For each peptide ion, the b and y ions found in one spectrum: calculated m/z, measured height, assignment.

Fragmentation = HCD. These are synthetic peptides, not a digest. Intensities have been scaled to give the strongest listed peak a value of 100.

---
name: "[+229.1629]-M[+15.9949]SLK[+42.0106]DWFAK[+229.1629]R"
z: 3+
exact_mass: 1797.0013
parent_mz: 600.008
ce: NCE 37
m_z: [175.119,302.211,375.745,377.206,468.784,526.298,577.322,603.414,611.351,667.893,711.409,747.427,750.482,862.454,936.562]
RelativeIntensity: [14,2,2,2,100,2,2,1,2,10,8,1,1,5,2]
ann: ["y(1)","y(3)++","y(4)++","b(1)","y(5)++","y(6)++","b(3)","y(3)","y(7)++","y(8)++","y(9)++","b(4)","y(4)","b(5)","y(5)"]

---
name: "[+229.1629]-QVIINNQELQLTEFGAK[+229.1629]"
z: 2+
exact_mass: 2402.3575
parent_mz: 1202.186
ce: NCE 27
m_z: [358.229,376.276,447.313,457.297,504.334,570.381,651.403,683.465,780.445,797.508,881.493,911.551,994.577,1039.610,1122.636,1168.652,1235.720,1281.736,1364.762,1409.795,1492.821,1522.879,1606.864,1720.907,1833.991]
RelativeIntensity: [41,56,12,70,42,100,54,65,27,26,38,17,31,12,27,18,26,13,10,16,8,10,11,16,9]
ann: ["b(1)","y(1)","y(2)","b(2)","y(3)","b(3)","y(4)","b(4)","y(5)","b(5)","y(6)","b(6)","y(7)","b(7)","y(8)","b(8)","y(9)","b(9)","y(10)","b(10)","y(11)","b(11)","y(12)","y(13)","y(14)"]

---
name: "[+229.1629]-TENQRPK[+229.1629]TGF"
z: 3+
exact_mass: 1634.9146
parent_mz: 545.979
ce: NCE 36
m_z: [166.086,223.108,324.155,331.218,389.737,429.735,460.260,467.787,531.817,574.303,588.838,653.359,681.413,702.362,778.466,858.463,955.516]
RelativeIntensity: [8,6,4,16,10,32,40,5,13,36,31,17,10,20,100,4,3]
ann: ["y(1)","y(2)","y(3)","b(1)","y(5)++","b(5)++","b(2)","y(6)++","y(7)++","b(3)","y(8)++","y(9)++","y(4)","b(4)","y(5)","b(5)","b(6)"]

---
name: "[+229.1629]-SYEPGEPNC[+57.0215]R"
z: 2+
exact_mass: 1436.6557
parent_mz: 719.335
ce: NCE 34
m_z: [175.119,317.202,335.150,480.266,546.245,609.308,763.382,829.362,892.425,958.405,1103.521,1121.468,1263.551]
RelativeIntensity: [18,26,4,21,89,99,13,98,100,16,6,21,13]
ann: ["y(1)","b(1)","y(2)","b(2)","y(4)","b(3)","b(5)","y(7)","b(6)","y(8)","b(8)","y(9)","b(9)"]

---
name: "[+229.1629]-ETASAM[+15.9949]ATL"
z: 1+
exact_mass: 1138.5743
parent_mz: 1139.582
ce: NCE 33
m_z: [359.213,460.260,531.298,618.330,689.367,836.402,907.439,1008.487]
RelativeIntensity: [46,44,62,89,100,41,29,15]
ann: ["b(1)","b(2)","b(3)","b(4)","b(5)","b(6)","b(7)","b(8)"]

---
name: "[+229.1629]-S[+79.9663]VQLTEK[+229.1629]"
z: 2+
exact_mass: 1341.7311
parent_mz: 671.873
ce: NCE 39
m_z: [376.276,397.169,424.258,505.318,606.366,624.296,719.450,737.380,847.509,946.577]
RelativeIntensity: [100,40,1,39,64,10,34,3,20,14]
ann: ["y(1)","b(1)","y(5)++","y(2)","y(3)","b(3)","y(4)","b(4)","y(5)","y(6)"]

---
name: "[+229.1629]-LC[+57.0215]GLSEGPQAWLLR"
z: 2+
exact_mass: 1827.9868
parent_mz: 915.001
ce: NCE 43
m_z: [175.119,288.203,343.254,401.287,503.285,560.306,587.366,658.404,673.390,760.422,786.462,883.515,889.465,940.536,946.487,1069.579,1156.611,1171.598,1242.635,1269.695,1326.716,1486.747]
RelativeIntensity: [100,17,65,13,32,38,13,8,37,24,2,8,27,33,40,5,7,12,6,2,5,4]
ann: ["y(1)","y(2)","b(1)","y(3)","b(2)","b(3)","y(4)","y(5)","b(4)","b(5)","y(6)","y(7)","b(6)","y(8)","b(7)","y(9)","y(10)","b(9)","b(10)","y(11)","y(12)","y(13)"]

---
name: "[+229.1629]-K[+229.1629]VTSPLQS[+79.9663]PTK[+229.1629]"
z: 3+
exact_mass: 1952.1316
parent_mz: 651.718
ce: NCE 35
m_z: [287.692,294.218,343.752,376.276,394.276,437.792,477.323,540.289,542.860,574.376,587.428,606.889,686.497,787.544,874.576]
RelativeIntensity: [11,11,13,66,30,61,27,5,52,100,12,31,9,8,19]
ann: ["y(3)++","b(1)++","b(2)++","y(1)","b(3)++","b(4)++","y(2)","y(7)++","b(6)++","y(3)","b(1)","b(7)++","b(2)","b(3)","b(4)"]

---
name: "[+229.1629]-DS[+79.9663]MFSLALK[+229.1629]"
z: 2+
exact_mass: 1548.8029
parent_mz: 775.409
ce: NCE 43
m_z: [345.197,376.276,489.360,512.195,560.397,673.481,760.513,907.581]
RelativeIntensity: [72,100,44,11,36,16,19,8]
ann: ["b(1)","y(1)","y(2)","b(2)","y(3)","y(4)","y(5)","y(6)"]

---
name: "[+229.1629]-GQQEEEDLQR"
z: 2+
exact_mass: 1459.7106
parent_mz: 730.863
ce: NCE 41
m_z: [175.119,287.192,303.178,415.250,416.262,531.289,543.309,660.331,672.351,789.374,801.394,918.416,930.437,1045.464,1046.475,1158.548,1174.533]
RelativeIntensity: [73,22,10,30,100,19,31,12,33,11,25,6,13,68,38,7,2]
ann: ["y(1)","b(1)","y(2)","b(2)","y(3)","y(4)","b(3)","y(5)","b(4)","y(6)","b(5)","y(7)","b(6)","b(7)","y(8)","b(8)","y(9)"]